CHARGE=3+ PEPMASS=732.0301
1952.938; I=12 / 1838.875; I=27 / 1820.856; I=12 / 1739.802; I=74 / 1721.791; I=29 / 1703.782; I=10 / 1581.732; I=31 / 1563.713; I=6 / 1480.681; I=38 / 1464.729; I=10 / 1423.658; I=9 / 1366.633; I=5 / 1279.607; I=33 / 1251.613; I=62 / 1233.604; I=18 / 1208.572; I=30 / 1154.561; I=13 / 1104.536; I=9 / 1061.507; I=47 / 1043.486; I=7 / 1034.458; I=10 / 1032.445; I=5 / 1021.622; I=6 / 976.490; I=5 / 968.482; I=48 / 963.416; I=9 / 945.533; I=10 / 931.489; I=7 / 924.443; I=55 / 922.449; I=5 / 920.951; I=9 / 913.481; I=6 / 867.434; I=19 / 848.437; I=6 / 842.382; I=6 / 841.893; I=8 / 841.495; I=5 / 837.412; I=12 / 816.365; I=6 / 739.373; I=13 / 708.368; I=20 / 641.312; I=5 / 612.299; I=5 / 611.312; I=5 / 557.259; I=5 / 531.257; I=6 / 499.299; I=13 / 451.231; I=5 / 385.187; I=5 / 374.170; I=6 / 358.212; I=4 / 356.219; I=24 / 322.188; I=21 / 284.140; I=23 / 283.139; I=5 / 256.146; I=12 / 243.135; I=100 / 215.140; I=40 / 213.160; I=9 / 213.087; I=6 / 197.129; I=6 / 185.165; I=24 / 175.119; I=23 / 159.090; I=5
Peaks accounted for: 175.119 is y1, 185.165 is int(IV-CO), 213.160 is int(IV), 215.140 is a2, 243.135 is b2, 322.188 is y2, 356.219 is b3, 451.231 is y3, 531.257 is y9 2+, 708.368 is y6, 837.412 is y7, 841.893 is y16 2+, 924.443 is y8, 1043.486 is y9-H2O, 1061.507 is y9, 1208.572 is y10, 1279.607 is y11, 1366.633 is y12, 1423.658 is y13, 1480.681 is y14, 1563.713 is y15-H2O, 1581.732 is y15, 1721.791 is y17-H2O, 1739.802 is y17, 1820.856 is y18-H2O, 1838.875 is y18
Potential peptides:
#1 LEIVGTTGGSAFHSEGTVEFR	0.99
Elemental formula: C96H148N26O33
Calculated monoisotopic mass: 2193.0702 Da
Error: -0.8 ppm
Bonds covered: 17 of 20
Protein: UPF0225 protein SRIMR7_00990 (SRIMR7_00990, A0ABY3YS08)
Position in protein: 86-106
Protein's organism: Streptomyces rimosus

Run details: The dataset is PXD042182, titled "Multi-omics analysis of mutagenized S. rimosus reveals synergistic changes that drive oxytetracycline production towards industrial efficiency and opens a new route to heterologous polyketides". The biological material was derived from Streptomyces rimosus subsp. rimosus. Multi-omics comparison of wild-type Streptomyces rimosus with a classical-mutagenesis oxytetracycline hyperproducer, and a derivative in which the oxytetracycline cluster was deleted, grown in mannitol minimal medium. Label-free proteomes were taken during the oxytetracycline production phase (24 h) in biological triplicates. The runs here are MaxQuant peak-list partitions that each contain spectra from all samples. Proteins were digested with trypsin. The data come from Q Exactive HF. These are deconvoluted peaks, so an ion of higher charge, the precursor included, can appear at its 1+ m/z.